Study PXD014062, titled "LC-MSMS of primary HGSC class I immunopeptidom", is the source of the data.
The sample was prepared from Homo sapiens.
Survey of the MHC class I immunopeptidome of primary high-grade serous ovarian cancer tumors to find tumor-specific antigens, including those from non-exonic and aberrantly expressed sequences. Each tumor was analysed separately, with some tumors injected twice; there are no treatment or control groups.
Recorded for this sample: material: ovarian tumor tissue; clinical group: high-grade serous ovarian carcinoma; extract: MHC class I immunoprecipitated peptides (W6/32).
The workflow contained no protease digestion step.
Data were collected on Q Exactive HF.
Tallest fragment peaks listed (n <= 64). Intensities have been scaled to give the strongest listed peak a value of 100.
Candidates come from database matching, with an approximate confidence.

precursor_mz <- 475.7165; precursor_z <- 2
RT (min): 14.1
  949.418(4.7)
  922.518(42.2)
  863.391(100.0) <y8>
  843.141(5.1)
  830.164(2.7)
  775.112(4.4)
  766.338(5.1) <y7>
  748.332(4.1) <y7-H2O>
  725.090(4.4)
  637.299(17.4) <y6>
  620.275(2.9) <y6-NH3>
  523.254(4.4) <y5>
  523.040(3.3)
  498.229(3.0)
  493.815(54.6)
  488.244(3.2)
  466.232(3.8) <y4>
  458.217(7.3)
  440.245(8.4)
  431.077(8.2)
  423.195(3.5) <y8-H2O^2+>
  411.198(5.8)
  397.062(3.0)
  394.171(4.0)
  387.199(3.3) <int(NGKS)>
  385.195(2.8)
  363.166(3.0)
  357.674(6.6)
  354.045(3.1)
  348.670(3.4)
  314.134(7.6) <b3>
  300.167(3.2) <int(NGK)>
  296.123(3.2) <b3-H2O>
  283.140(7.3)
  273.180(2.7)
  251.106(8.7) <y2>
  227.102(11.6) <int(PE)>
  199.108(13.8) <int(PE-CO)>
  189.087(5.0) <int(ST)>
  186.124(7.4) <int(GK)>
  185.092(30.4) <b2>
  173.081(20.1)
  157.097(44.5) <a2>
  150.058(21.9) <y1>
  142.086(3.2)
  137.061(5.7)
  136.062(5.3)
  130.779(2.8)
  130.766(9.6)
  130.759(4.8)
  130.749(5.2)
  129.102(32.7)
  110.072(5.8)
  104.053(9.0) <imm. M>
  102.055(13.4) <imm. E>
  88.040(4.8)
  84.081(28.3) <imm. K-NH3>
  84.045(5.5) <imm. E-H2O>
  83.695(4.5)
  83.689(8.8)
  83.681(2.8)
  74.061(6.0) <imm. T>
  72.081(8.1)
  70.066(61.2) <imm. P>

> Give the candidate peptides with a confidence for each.
SPENGKSTM 0.99

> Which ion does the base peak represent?
Ion: y8. m/z: 863.391. Corresponds to the last 8 residues (PENGKSTM), charge 1+.

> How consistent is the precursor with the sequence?
Theoretical m/z 475.7160; mass error +1.0 ppm.